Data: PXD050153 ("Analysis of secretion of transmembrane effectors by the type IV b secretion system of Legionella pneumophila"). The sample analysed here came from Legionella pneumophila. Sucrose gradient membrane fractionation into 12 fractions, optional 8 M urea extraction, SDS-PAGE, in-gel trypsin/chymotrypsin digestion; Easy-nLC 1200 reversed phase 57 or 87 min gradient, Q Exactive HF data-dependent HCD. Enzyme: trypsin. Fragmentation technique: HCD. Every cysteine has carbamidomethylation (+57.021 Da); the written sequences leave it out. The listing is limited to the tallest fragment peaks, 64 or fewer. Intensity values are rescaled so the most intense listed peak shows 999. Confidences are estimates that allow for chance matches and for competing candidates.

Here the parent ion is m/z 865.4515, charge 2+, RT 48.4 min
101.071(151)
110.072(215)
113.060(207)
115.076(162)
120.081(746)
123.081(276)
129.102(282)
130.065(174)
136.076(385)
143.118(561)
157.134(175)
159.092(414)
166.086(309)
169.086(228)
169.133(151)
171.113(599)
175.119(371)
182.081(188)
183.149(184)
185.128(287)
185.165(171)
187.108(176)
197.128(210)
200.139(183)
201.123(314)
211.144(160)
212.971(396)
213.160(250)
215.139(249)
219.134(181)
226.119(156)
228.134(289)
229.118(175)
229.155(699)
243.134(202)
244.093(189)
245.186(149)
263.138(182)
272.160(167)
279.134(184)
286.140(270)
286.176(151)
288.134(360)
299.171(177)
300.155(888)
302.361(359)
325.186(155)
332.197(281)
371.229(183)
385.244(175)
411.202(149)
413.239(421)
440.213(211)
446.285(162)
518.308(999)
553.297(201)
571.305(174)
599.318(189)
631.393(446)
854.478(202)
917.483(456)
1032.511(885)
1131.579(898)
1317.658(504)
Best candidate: AVELWVDGNDIPFVR - 99%
Modified residues: none
Theoretical neutral mass: 1728.8835 Da
Precursor mass error: +2.8 ppm
Matched intensity: 52%
Bonds covered: 9 of 14
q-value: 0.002
Measured neutral mass: 1728.888 Da
Stretches of unproven order: A1-V2, G8-D10, P12-V14
Ion assignments: 120.08 [immonium F]; 143.12 [a2]; 159.09 [immonium W]; 171.11 [b2]; 175.12 [y1]; 183.15 [internal-IP-CO]; 201.12 [internal-VE-CO]; 211.14 [internal-IP]; 215.14 [internal-EL-CO]; 229.12 [internal-VE]; 243.13 [internal-EL]; 272.16 [a3]; 300.16 [b3]; 385.24 [a4]; 413.24 [b4]; 440.21 [internal-NDIP]; 518.31 [y4]; 599.32 [b5]; 631.39 [y5]; 917.48 [y8]; 1032.51 [y9]; 1131.58 [y10]; 1317.66 [y11]